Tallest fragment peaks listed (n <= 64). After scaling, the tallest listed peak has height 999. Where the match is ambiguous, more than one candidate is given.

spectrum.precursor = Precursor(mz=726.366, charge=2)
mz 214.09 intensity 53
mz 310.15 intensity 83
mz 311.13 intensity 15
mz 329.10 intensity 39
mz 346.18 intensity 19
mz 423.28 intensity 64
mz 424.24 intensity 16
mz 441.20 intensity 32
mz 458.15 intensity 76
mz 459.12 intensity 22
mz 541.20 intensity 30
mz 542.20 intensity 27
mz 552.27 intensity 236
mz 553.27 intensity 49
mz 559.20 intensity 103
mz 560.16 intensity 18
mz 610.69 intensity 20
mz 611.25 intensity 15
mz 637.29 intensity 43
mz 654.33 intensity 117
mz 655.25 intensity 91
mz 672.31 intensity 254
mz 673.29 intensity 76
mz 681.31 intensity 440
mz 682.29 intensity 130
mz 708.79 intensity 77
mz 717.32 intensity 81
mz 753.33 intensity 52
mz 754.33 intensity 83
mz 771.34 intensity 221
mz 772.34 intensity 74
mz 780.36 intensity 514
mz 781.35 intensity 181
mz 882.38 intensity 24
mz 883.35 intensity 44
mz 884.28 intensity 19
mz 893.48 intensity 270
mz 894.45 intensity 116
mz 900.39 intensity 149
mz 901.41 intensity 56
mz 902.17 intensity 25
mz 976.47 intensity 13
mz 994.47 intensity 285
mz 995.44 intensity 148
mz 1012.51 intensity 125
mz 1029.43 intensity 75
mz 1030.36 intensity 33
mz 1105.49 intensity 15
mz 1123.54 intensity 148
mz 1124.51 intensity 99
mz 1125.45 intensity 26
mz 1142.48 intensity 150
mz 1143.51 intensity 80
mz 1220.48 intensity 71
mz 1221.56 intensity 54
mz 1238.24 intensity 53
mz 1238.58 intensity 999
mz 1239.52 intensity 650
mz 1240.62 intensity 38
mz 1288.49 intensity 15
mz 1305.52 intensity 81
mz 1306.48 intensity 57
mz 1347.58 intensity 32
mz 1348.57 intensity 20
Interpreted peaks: 1238.58 -> y10; 1239.52 -> y10+i; 780.36 -> y6; 681.31 -> y5; 994.47 -> y8; 893.48 -> y7; 672.31 -> b6; 552.27 -> y4; 771.34 -> b7; 781.35 -> y6+i; 1142.48 -> b10; 900.39 -> b8; 995.44 -> y8+i; 1123.54 -> y9; 682.29 -> y5+i; 654.33 -> b6-H2O; 894.45 -> y7+i; 559.20 -> b5; 310.15 -> y2; 754.33 -> b7-NH3; 1305.52 -> b11; 717.32 -> p-H2O^2; 1143.51 -> b10+i; 458.15 -> b4; 673.29 -> b6+i; 1029.43 -> b9; 772.34 -> b7+i; 1220.48 -> y10-H2O; 423.28 -> y3; 1306.48 -> b11+i; 901.41 -> b8+i; 214.09 -> b2; 753.33 -> b7-H2O; 553.27 -> y4+i; 883.35 -> b8-NH3; 329.10 -> b3; 1030.36 -> b9+i; 441.20 -> b4-NH3; 541.20 -> b5-H2O; 882.38 -> b8-H2O; 459.12 -> b4+i; 884.28 -> b8-NH3+i; 560.16 -> b5+i; 424.24 -> y3+i; 976.47 -> y8-H2O
Possible peptides: {"NVDETLVEEIYK": "99%"}
Modifications: none
Formula: C64H102N14O24
Intensity explained: 89%
Bonds covered: 10 of 11
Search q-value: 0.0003
Protein: General transcription and DNA repair factor IIH subunit TFB4 (TFB4, Q12004)
Observed mass: 1450.717 Da
Order not shown by the fragments: N1-V2

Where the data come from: The sample material stems from Saccharomyces cerevisiae. Sample conditions: material: Rad3-protein A immunoprecipitate (TFIIH) from whole-cell extract; medium: CSM minus leucine; extract: IgG pull-down, TEV elution, trypsin digest. The protease here was trypsin. Which instrument? Orbitrap Eclipse. Fragments were measured at unit resolution, so match them within 0.5 m/z.